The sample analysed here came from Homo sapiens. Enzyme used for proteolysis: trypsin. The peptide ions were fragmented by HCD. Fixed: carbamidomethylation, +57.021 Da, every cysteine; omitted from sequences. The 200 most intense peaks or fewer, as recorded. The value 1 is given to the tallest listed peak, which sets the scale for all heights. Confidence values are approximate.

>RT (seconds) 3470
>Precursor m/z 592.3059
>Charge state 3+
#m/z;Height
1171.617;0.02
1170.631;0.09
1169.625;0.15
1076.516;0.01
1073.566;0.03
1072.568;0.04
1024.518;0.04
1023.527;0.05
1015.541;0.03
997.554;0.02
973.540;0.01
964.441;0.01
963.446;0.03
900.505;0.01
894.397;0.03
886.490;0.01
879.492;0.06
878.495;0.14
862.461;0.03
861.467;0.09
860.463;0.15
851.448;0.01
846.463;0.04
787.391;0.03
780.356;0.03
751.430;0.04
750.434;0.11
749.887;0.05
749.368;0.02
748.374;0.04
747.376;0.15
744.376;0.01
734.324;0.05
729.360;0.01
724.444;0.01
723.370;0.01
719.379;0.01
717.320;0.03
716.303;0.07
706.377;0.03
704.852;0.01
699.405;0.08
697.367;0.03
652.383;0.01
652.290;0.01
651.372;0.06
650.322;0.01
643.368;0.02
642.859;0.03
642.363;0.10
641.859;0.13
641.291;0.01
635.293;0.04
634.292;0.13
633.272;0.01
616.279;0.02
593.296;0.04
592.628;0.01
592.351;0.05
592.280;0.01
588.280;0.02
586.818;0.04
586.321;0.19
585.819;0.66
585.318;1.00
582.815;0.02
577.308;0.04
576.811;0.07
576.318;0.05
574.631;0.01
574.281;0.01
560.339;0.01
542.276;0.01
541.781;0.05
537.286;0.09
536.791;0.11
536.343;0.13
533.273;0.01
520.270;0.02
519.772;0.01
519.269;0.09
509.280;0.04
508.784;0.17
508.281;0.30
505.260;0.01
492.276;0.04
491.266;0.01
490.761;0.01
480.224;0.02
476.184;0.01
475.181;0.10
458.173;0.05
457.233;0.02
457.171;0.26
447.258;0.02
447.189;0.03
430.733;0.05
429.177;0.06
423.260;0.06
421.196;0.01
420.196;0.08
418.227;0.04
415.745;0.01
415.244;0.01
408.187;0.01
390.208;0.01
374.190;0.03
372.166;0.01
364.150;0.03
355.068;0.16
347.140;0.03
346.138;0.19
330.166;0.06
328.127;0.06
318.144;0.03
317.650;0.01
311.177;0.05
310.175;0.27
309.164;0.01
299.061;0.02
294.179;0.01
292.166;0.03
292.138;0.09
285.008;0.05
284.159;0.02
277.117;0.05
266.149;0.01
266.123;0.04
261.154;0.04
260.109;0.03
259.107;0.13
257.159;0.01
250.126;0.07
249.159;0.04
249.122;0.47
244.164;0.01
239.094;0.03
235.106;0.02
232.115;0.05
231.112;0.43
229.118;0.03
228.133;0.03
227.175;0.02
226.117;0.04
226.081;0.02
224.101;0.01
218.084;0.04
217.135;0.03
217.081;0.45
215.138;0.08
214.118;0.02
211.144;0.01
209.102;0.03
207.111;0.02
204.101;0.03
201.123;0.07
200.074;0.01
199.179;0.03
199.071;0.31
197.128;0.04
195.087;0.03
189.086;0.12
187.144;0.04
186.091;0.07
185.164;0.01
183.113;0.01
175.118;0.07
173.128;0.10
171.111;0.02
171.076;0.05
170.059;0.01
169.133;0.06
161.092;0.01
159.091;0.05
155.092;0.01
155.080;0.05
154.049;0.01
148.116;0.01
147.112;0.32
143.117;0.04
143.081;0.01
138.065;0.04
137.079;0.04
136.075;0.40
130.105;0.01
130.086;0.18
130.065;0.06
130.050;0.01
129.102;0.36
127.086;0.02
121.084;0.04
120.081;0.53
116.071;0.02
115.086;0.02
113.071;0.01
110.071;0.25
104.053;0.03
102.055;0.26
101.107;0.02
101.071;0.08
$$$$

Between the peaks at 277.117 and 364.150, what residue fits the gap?
For a gap of 87.033, the match is serine (S), with residue mass 87.032.

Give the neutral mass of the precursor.
1773.896 Da, found by subtracting 1.00728 from the m/z and multiplying the difference by 3.

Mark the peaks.
101.071 immonium Q | 101.107 immonium K | 102.055 a1 | 110.071 immonium H | 120.081 immonium F | 121.084 immonium F iso1 | 127.086 PG-CO internal | 129.102 y1-H2O | 130.086 y1-NH3 | 136.075 immonium Y | 137.079 immonium Y iso1 | 147.112 y1 | 148.116 y1 iso1 | 155.080 PG internal | 189.086 SE-CO internal | 195.087 GH internal | 199.071 SE-H2O internal | 199.179 IL-CO internal | 200.074 SE-H2O internal iso1 | 201.123 DI-CO internal | 207.111 FS-CO internal | 211.144 IP internal | 217.081 SE internal | 218.084 SE internal iso1 | 227.175 IL internal | 228.133 QV internal | 229.118 DI internal | 235.106 FS internal | 249.122 a2 | 250.126 a2 iso1 | 259.107 b2-H2O | 260.109 b2-H2O iso1 | 266.123 HQ internal | 277.117 b2 | 292.138 PGH internal | 292.166 y2-H2O | 310.175 y2 | 311.177 y2 iso1 | 330.166 SEI internal | 346.138 b3-H2O | 347.140 b3-H2O iso1 | 364.150 b3 | 420.196 PGHQ internal | 421.196 PGHQ internal iso1 | 423.260 y3 | 475.181 b4-H2O | 476.184 b4-H2O iso1 | 505.260 DILY internal | 508.281 y8++ | 508.784 y8++ iso1 | 509.280 y8++ iso2 | 519.269 PGHQV internal | 520.270 PGHQV internal iso1 | 536.343 y4 | 536.791 y9++ | 576.318 y10-H2O++ | 585.318 y10++ | 585.819 y10++ iso1 | 586.321 y10++ iso2 | 586.818 y10++ iso3 | 634.292 PGHQVD internal | 635.293 PGHQVD internal iso1 | 641.859 y11++ | 642.363 y11++ iso1 | 642.859 y11++ iso2 | 651.372 y5 | 706.377 y12++ | 750.434 y6 | 878.495 y7 | 879.492 y7 iso1 | 1072.568 y9 | 1073.566 y9 iso1 | 1169.625 y10 | 1170.631 y10 iso1

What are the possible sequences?
EFSEIPGHQVDILYK
Confidence: 99%
Also possible: none in contention

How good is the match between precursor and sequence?
The expected m/z is 592.3052, making the error +1.2 ppm.